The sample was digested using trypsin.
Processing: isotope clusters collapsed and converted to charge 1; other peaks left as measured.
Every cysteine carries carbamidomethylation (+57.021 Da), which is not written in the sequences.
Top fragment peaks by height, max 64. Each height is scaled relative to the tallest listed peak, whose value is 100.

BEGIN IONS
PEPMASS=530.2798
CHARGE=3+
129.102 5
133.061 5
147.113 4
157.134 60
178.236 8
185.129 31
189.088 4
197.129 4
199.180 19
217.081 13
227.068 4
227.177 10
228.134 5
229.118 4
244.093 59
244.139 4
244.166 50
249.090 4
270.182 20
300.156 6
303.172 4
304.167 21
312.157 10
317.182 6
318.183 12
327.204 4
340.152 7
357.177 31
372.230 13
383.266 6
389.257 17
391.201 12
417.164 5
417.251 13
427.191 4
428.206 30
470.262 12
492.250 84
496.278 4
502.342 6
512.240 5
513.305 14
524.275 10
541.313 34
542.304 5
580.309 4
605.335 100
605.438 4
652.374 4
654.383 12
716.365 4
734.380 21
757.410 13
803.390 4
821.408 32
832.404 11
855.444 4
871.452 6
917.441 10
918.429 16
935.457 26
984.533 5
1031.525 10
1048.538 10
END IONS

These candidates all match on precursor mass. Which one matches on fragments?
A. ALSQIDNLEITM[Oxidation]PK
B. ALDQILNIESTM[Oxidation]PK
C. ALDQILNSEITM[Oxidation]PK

Chosen: C (ALDQILNSEITM[Oxidation]PK).

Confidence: firm
Annotated peaks: 129.102 y1-H2O, 147.113 y1, 157.134 a2, 185.129 b2, 189.088 internal SE-CO, 199.180 internal IL-CO, 217.081 internal SE, 227.177 internal IL, 228.134 internal LN, 229.118 internal LD, 244.093 internal DQ, 244.166 y2, 249.090 internal TM[Oxidation], 300.156 b3, 303.172 y5^2, 327.204 y3-CH4SO, 357.177 internal LDQ, 391.201 y3, 470.262 internal LDQI, 492.250 y4, 524.275 precursor-H2O^3, 605.335 y5, 654.383 b6, 716.365 y6-H2O, 734.380 y6, 757.410 y7-CH4SO, 803.390 y7-H2O, 821.408 y7, 871.452 y8-CH4SO, 917.441 y8-H2O, 918.429 y8-NH3, 935.457 y8, 984.533 y9-CH4SO, 1048.538 y9